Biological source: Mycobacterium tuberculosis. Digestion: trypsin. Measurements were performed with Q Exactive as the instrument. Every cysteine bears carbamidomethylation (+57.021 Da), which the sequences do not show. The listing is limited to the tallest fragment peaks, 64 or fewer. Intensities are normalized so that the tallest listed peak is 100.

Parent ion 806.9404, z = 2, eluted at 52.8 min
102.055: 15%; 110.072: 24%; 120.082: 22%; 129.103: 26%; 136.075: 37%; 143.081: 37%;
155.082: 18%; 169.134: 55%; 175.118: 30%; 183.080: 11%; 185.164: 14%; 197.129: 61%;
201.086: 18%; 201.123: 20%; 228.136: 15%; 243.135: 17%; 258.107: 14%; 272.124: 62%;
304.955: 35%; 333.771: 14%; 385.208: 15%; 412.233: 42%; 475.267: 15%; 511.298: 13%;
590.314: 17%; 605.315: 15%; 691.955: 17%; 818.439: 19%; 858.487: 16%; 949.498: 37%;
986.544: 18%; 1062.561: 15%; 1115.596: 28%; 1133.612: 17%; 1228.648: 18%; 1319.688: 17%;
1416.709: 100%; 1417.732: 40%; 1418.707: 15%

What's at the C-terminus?
Lysine [K].

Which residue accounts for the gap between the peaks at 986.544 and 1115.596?
The gap amounts to 129.052; the matching residue is glutamate (E) at residue mass 129.043.

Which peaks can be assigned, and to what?
y4 = 412.233; y5 = 511.298; y8 = 858.487; y9 = 986.544; y10 = 1115.596; b2 = 143.081; b3 = 272.124; b4 = 385.208; y1-H2O = 129.103; imm E = 102.055; imm H = 110.072; imm F = 120.082

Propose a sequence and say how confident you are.
AAELLEQFSLVHAGK
How sure: high, 99%

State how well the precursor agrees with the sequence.
The calculated m/z is 806.9383, so the error is +2.6 ppm.

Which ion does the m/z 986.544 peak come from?
The peak at m/z 986.544 is assigned to y9, which represents the last 9 residues (QFSLVHAGK), charge 1+.

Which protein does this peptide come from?
Doxorubicin resistance ATP-binding protein DrrA (drrA, P9WQL9), residues 121 to 135.

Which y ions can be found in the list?
y4, y5, y8, y9 and y10.